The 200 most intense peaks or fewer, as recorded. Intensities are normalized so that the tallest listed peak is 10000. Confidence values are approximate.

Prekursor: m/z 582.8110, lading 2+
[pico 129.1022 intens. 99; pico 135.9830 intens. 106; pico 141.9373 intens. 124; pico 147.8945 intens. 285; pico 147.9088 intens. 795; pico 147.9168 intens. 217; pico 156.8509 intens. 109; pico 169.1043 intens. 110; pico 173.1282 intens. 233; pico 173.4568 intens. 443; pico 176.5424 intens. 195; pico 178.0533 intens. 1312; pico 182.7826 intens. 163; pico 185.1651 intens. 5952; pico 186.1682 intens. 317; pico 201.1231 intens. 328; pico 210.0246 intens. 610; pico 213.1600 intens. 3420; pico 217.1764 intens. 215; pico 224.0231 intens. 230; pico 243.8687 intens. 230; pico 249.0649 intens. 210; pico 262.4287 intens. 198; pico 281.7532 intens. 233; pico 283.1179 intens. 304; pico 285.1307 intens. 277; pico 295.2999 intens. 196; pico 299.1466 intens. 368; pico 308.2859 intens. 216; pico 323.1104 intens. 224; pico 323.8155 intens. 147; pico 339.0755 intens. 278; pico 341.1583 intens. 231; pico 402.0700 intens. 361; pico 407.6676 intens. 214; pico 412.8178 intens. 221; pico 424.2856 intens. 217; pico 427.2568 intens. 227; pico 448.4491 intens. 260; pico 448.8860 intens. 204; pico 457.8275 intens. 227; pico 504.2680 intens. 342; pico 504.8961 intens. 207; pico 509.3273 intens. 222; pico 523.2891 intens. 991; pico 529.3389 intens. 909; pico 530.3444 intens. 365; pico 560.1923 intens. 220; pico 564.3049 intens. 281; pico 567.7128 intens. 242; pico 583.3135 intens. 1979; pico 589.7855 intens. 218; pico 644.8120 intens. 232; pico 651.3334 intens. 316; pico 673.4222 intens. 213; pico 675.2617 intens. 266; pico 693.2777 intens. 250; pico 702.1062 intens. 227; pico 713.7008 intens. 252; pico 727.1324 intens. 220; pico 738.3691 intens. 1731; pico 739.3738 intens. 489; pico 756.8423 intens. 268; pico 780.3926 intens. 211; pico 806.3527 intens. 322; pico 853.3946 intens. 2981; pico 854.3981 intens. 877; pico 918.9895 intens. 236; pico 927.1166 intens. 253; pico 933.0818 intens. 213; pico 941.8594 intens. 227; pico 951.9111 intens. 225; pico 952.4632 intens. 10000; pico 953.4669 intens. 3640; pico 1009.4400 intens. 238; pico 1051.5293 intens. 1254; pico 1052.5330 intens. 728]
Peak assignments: y4 at 504.2680 | y5 +F at 651.3334 | y6 +S at 738.3691 | y7 +D at 853.3946 | y8 +V at 952.4632 | y9 +V at 1051.5293 | b2 +IV at 213.1600 | b4 +VD at 427.2568 | y1-H2O at 129.1022 | a2 at 185.1651 | a2 M+1 at 186.1682 | y6 M+1 at 739.3738 | y7 M+1 at 854.3981 | y8 M+1 at 953.4669 | y9 M+1 at 1052.5330
Potential peptides:
* IVVDSFDEIK | 99%
Mods: none; Error: +0.0 ppm; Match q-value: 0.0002; Precursor neutral mass: 1163.607 Da; Order taken from the database: D7-K10

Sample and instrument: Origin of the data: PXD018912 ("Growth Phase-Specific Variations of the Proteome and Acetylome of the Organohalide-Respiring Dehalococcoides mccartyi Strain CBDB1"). Source species: Dehalococcoides mccartyi CBDB1. Experimental condition: strain: CBDB1; material: cells; medium: carbonate-buffered synthetic medium with acetate, hydrogen and 1,2,3-trichlorobenzene. For digestion, trypsin was used.